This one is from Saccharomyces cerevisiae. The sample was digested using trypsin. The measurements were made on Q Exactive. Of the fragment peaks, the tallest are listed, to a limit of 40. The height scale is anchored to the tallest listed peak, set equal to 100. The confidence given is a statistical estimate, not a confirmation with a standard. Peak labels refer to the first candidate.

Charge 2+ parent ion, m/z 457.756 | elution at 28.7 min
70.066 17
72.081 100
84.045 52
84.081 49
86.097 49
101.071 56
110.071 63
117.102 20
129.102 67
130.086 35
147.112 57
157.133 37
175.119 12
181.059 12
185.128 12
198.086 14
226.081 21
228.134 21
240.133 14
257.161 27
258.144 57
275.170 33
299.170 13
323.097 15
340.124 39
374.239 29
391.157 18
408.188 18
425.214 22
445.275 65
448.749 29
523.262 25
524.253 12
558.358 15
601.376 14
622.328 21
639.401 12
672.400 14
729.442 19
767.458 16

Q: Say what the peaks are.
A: {"y1": 147.112, "y2": 275.170, "y3": 374.239, "y4": 445.275, "y5": 558.358, "y6": 672.400, "y1-H2O": 129.102, "y1-NH3": 130.086, "y2-H2O": 257.161, "y2-NH3": 258.144, "b2-NH3": 226.081, "b3-NH3": 340.124, "b5-H2O": 523.262, "b6-H2O": 622.328, "a1": 101.071, "prec-H2O++": 448.749, "internal IA-CO": 157.133, "internal IA": 185.128, "internal NI": 228.134, "internal NIA": 299.170, "imm(V)": 72.081, "imm(Q-NH3)": 84.045, "imm(K-NH3)": 84.081, "imm(L/I)": 86.097}

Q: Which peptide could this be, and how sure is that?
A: QNNIAVQK, probability 99%

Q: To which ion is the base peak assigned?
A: For m/z 72.081, the assignment is imm(V): the immonium ion of valine.

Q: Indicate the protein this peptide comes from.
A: Eukaryotic translation initiation factor 3 subunit C (NIP1, P32497), residues 493 to 500.

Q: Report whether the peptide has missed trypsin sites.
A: No missed sites.

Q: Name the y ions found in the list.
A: y1, y2, y3, y4, y5 and y6.